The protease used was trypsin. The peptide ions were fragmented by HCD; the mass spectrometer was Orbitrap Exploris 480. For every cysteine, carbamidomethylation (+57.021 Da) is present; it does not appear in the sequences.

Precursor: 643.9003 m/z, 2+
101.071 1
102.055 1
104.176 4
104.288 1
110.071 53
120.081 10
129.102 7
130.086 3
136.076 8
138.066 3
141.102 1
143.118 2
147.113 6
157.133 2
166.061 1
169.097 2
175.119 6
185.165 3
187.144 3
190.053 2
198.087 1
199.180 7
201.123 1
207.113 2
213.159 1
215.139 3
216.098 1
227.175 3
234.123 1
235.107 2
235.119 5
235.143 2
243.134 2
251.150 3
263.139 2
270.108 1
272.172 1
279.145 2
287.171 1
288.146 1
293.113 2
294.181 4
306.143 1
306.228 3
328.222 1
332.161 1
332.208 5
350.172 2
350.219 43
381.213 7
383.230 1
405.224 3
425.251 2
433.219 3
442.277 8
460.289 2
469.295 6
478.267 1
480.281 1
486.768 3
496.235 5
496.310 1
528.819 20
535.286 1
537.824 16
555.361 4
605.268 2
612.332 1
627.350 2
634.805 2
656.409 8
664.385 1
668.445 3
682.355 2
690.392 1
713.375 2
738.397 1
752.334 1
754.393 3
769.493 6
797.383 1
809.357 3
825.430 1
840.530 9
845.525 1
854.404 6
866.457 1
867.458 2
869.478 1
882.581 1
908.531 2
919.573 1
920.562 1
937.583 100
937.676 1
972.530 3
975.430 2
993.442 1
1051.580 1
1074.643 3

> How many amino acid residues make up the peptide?
The peptide is 12 residues long.

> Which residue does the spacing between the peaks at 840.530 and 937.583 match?
Observed 97.053, residue mass 97.053, matched to proline (P).

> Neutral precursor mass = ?
A neutral mass of 1285.786 Da follows from (m/z − 1.00728) × 2.

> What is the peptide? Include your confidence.
VLHPATLLPAVR [confident, 99%]

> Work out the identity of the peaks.
110.071 (immonium H), 141.102 (int(PA-CO)), 169.097 (int(PA)), 175.119 (y1), 185.165 (a2), 187.144 (int(TL-CO)), 199.180 (int(LL-CO)), 213.159 (b2), 215.139 (int(TL)), 227.175 (int(LL)), 235.119 (int(HP)), 251.150 (int(LH)), 328.222 (int(TLL)), 332.208 (b3-H2O), 350.219 (b3), 383.230 (int(PATL)), 425.251 (y4-NH3), 442.277 (y4), 460.289 (y9-H2O^2), 469.295 (y9^2), 496.310 (int(PATLL)), 528.819 (y10-H2O^2), 537.824 (y10^2), 555.361 (y5), 668.445 (y6), 769.493 (y7), 840.530 (y8), 845.525 (b8), 919.573 (y9-H2O), 920.562 (y9-NH3), 937.583 (y9), 1074.643 (y10)

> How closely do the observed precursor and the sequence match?
Theoretical m/z 643.9008; mass error -0.8 ppm.

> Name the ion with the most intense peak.
It is y9 at m/z 937.583: the last 9 residues (PATLLPAVR), charge 1+.

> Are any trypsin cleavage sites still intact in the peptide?
No site was missed.